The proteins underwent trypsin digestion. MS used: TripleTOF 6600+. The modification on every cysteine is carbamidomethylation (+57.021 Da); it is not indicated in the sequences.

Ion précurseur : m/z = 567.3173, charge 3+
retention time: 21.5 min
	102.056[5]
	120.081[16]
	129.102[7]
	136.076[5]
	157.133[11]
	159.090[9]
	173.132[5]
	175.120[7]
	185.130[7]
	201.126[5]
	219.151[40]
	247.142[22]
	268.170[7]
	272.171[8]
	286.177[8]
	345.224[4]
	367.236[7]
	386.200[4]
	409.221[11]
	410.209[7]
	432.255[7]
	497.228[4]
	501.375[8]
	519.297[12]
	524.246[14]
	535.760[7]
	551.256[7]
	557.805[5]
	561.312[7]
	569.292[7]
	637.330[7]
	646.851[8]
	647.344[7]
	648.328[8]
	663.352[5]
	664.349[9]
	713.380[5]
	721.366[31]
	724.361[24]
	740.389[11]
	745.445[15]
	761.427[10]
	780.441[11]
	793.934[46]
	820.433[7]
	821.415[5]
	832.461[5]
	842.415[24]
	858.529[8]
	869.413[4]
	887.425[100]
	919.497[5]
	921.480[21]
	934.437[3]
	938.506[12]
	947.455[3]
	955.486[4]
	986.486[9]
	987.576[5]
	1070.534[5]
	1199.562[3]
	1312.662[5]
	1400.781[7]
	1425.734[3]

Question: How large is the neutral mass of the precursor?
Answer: Evaluating 3 × (m/z − 1.00728) gives 1698.930 Da.

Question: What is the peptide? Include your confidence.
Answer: IWREQEIDELIKK
Confidence: secure, 99%

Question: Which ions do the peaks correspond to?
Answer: 102.056 -> immonium E, 129.102 -> y1-H2O, 159.090 -> immonium W, 272.171 -> a2, 501.375 -> y4, 535.760 -> b8++, 561.312 -> precursor-H2O+++, 648.328 -> b10-NH3++, 713.380 -> b5, 745.445 -> y6, 793.934 -> y12++, 842.415 -> b6, 858.529 -> y7, 955.486 -> b7, 987.576 -> y8, 1070.534 -> b8, 1199.562 -> b9, 1312.662 -> b10, 1400.781 -> y11, 1425.734 -> b11

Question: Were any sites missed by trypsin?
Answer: 2, on the C-terminal side of R3 and K12.

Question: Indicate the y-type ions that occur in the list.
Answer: y4, y6, y7, y8, y11 and y12.

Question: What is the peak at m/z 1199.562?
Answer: At m/z 1199.562: b9, corresponding to the first 9 residues (IWREQEIDE), charge 1+.